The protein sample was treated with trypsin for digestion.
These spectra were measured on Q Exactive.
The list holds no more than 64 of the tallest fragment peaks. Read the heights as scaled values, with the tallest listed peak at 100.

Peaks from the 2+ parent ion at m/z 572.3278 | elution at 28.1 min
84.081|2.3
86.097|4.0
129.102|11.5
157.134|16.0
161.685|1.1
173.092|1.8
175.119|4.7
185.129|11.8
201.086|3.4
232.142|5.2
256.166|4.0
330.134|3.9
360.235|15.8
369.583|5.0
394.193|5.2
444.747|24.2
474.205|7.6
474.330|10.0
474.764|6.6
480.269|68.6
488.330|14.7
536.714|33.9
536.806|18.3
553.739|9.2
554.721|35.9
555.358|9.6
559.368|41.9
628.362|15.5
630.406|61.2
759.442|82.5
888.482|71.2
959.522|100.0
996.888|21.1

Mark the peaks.
84.08  imm K-NH3
86.10  imm L/I
157.13  a2
173.09  int. AE-CO
175.12  y1
185.13  b2
201.09  int. AE
232.14  y2
256.17  b3
360.24  y3
444.75  y8(2+)
480.27  y9(2+)
488.33  y4
536.81  y10(2+)
559.37  y5
630.41  y6
759.44  y7
888.48  y8
959.52  y9

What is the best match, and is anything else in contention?
  ALAEEAAKKGR (99%)

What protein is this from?
Laminin subunit gamma-1 (Lamc1, P02468), residues 1345 to 1355.

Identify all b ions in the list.
b2 and b3.

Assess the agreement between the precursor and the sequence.
The theoretical m/z is 572.3277, which gives an error of +0.2 ppm.